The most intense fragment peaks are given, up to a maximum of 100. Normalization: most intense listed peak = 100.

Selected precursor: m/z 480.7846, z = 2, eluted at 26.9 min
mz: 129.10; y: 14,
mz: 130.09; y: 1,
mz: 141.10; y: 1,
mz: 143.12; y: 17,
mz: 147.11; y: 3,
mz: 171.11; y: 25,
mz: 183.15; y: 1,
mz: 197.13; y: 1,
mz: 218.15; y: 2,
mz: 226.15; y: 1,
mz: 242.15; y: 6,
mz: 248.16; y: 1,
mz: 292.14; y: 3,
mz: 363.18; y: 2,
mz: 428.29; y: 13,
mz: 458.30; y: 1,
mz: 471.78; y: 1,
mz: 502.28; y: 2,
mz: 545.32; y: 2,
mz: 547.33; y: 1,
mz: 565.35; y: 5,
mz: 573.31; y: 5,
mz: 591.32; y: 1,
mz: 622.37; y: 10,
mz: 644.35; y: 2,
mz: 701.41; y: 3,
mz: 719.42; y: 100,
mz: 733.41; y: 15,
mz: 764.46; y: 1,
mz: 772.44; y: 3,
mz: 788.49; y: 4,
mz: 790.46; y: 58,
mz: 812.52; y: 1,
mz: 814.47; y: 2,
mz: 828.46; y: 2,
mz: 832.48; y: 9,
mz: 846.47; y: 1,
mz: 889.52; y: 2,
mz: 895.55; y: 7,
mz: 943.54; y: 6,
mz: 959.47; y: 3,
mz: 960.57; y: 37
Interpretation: AVAPGHPLAK
ID confidence: 0.99
PTMs: none
Molecular formula: C44H73N13O11
Monoisotopic mass: 959.5553 Da
Explained intensity: 81%
Cleavages seen: 8 of 9
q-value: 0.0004
Species: Homo sapiens
Observed mass: 959.555 Da
Order not fixed by the main ion series: P7-L8
Fragment annotation:
m/z 719.42: y7
m/z 790.46: y8
m/z 960.57: p
m/z 171.11: b2
m/z 143.12: a2
m/z 129.10: y1-18
m/z 428.29: y4
m/z 622.37: y6
m/z 242.15: b3
m/z 573.31: int PGHPLA
m/z 565.35: y5
m/z 147.11: y1
m/z 292.14: int PGH
m/z 889.52: y9
m/z 363.18: int APGH
m/z 218.15: y2
m/z 502.28: int PGHPL
m/z 471.78: p-18^2
m/z 130.09: y1-17
Likely co-fragmented peptide: KVSTSPLTK [z=2] - y2 248.16, y4 458.30, y7 733.41, b8 814.47, y8 832.48

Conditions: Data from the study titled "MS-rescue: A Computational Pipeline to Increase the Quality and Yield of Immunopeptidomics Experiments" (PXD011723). Sample source (organism): Homo sapiens. No enzymatic digestion preceded the measurement of these peptides. The experiment used Orbitrap Fusion Lumos as its mass spectrometer.